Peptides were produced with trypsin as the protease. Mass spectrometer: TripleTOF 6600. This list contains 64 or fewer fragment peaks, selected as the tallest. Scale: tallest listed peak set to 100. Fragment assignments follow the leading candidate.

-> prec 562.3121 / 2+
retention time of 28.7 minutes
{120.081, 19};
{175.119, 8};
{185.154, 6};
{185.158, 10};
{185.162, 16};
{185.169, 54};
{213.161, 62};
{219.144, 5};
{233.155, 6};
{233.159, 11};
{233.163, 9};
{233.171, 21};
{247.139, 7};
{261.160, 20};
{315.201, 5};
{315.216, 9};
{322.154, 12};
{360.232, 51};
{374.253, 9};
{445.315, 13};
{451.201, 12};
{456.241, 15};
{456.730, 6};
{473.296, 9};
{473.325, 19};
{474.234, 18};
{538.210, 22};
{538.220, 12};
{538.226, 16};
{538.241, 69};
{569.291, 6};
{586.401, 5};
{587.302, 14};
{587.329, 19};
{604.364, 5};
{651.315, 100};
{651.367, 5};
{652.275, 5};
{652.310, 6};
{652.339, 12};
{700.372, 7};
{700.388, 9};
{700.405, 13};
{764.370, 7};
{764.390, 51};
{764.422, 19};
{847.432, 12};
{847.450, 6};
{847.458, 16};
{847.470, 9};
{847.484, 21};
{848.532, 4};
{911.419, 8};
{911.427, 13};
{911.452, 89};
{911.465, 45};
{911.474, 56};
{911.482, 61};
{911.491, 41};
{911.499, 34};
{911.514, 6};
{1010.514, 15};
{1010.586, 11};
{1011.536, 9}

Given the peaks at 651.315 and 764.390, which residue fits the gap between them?
It works out to 113.075, which fits leucine or isoleucine (L/I) (residue mass 113.084).

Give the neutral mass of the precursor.
Neutral mass: 1122.610 Da; formula: (m/z − 1.00728) × 2.

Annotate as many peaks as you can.
120.081 = imm F, 175.119 = y(1), 185.162 = a(2), 213.161 = b(2), 322.154 = y(2), 360.232 = b(3), 451.201 = y(3), 456.241 = y(7) 2+, 474.234 = y(4)-CH4SO, 538.226 = y(4), 586.401 = b(5), 651.315 = y(5), 700.405 = y(6)-CH4SO, 764.390 = y(6), 847.470 = y(7)-CH4SO, 911.465 = y(7)

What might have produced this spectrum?
IVFILSEM(ox)R, probability 0.99

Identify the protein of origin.
Uncharacterized protein (T265_01684, A0A074ZYW3), residues 585 to 593.

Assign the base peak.
The identity of the m/z 651.315 peak is y(5): the last 5 residues (LSEMR), charge 1+.